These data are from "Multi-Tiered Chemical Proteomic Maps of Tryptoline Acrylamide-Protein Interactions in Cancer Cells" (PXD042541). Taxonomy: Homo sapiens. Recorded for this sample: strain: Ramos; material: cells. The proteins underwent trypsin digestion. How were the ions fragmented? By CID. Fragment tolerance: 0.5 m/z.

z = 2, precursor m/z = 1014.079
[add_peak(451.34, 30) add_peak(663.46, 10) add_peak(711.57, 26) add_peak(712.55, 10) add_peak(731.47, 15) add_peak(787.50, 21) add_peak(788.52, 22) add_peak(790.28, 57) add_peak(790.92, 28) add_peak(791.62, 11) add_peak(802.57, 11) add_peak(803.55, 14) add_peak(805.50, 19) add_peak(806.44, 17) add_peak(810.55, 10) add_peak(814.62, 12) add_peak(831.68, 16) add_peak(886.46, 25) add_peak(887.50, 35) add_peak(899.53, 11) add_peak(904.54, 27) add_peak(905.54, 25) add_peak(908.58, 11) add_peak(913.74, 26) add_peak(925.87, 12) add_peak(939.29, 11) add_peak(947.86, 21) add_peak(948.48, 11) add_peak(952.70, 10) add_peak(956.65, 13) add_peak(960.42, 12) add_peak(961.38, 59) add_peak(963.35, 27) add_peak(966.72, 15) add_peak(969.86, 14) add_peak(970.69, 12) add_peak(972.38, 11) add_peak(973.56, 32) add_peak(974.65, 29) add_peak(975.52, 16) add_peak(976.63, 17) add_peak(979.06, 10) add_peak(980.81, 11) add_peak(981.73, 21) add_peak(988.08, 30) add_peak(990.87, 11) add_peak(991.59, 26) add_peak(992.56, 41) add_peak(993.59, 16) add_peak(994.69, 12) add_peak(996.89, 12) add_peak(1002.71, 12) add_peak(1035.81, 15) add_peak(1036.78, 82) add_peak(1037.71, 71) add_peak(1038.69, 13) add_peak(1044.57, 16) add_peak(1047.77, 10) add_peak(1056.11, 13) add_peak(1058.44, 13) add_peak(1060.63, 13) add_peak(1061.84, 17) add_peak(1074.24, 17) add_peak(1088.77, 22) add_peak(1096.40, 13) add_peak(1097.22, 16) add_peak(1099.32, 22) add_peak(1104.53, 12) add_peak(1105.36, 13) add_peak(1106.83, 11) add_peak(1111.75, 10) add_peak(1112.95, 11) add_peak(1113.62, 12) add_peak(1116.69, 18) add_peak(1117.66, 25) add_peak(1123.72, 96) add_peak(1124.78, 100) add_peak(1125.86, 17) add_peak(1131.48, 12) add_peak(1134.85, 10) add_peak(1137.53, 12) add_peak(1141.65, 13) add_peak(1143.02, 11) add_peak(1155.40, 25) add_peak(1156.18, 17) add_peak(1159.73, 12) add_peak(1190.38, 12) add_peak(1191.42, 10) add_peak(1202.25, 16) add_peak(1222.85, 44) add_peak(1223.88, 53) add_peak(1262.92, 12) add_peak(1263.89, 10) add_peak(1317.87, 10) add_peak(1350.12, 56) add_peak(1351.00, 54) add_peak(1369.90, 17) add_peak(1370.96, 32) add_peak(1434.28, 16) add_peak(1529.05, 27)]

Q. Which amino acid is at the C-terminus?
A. K, lysine.

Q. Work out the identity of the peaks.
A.
ion	m/z
y7	1123.72
y6	1036.78
y8	1222.85
b10-H2O	973.56
y1	451.34
b9	904.54
b10	991.59
y3	711.57
b8-H2O	787.50
b8	805.50
y9	1369.90
y3 M+1	712.55
y4	810.55

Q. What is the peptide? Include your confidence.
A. SAELVGTFVSPEVFLK[TMTpro] (firm)